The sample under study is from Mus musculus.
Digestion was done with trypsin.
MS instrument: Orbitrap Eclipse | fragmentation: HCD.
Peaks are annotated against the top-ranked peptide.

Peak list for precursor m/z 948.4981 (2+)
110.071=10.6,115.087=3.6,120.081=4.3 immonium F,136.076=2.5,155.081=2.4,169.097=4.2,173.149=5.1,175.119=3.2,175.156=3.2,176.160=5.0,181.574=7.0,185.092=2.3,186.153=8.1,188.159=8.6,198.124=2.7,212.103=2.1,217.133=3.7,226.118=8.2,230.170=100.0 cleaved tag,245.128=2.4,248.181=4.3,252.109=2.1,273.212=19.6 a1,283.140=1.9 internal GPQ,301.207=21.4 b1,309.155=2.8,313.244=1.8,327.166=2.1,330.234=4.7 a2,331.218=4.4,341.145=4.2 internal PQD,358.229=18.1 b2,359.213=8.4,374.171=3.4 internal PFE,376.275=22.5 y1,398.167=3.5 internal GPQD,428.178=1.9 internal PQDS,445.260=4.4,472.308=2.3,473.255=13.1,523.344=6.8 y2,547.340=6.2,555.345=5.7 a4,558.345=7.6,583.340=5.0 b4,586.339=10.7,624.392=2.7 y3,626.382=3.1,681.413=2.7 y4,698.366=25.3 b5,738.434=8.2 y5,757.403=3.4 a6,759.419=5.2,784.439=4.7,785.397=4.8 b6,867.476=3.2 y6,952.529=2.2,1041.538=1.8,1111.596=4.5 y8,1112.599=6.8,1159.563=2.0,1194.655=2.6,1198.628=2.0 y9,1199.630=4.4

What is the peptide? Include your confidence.
[TMT6plex]-AGPQDSPFEGGTFK[TMT6plex]
ID confidence: 99%